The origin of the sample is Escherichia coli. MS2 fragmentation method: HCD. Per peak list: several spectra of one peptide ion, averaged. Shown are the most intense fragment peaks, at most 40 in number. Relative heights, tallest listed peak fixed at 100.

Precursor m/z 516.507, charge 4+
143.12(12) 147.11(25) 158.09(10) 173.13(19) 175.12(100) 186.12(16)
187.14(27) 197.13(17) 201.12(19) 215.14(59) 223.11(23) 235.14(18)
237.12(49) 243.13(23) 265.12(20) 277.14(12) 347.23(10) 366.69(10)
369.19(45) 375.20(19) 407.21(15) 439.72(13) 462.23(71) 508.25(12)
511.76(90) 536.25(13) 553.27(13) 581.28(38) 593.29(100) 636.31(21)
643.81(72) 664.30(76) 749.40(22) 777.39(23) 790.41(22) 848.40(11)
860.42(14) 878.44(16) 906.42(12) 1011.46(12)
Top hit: SYREQITYVADRPGHDR
Match confidence: 99%
Modified residues: none
Theoretical neutral mass: 2061.9980 Da
Intensity explained: 80%
Backbone bonds with an ion: 10 of 16
Taxon: Escherichia coli
Fragment matches: y1-NH3 (158.09) | y1 (175.12) | internal-IT-CO (187.14) | internal-IT-H2O (197.13) | internal-IT (215.14) | a2 (223.11) | internal-TY-CO (237.12) | internal-TY (265.12) | y6^2 (369.19) | b3 (407.21) | b7^2 (439.72) | y8^2 (462.23) | a4 (508.25) | y9^2 (511.76) | b4 (536.25) | y5 (581.28) | y10^2 (593.29) | a5 (636.31) | y11^2 (643.81) | b5 (664.30) | a6 (749.40) | b6 (777.39) | b7-H2O (860.42) | b7 (878.44) | y8-NH3 (906.42)